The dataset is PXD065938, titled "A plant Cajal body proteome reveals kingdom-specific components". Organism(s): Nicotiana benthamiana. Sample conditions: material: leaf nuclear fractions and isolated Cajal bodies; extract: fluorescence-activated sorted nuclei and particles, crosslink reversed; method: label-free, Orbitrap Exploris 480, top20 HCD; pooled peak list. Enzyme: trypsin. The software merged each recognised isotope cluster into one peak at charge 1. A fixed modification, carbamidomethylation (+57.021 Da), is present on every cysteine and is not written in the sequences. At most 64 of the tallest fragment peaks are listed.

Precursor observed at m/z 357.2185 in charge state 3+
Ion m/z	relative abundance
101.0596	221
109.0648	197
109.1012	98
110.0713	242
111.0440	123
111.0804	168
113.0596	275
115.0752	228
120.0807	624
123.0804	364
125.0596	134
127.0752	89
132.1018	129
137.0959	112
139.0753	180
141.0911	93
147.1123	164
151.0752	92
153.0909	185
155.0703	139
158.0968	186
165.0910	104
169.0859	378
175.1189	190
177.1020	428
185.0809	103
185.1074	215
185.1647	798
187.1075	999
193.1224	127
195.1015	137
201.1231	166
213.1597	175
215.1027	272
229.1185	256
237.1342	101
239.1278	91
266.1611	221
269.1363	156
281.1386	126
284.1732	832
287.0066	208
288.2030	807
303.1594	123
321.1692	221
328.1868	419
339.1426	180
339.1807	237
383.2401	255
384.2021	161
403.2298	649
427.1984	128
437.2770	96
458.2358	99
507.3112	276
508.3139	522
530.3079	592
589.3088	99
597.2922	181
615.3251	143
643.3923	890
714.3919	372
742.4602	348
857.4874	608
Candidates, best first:
#1 VIDVLFVHK (99%)
Matched intensity: 36%; Bond coverage: 7 of 8
Ions assigned:
ion	m/z
immonium H	110.07
immonium F	120.08
y1	147.11
a2	185.16
b2	213.16
y2-H2O	266.16
y2	284.17
b3	328.19
y3	383.24
int. FVH	384.20
y4	530.31
y5	643.39
y6	742.46
y7	857.49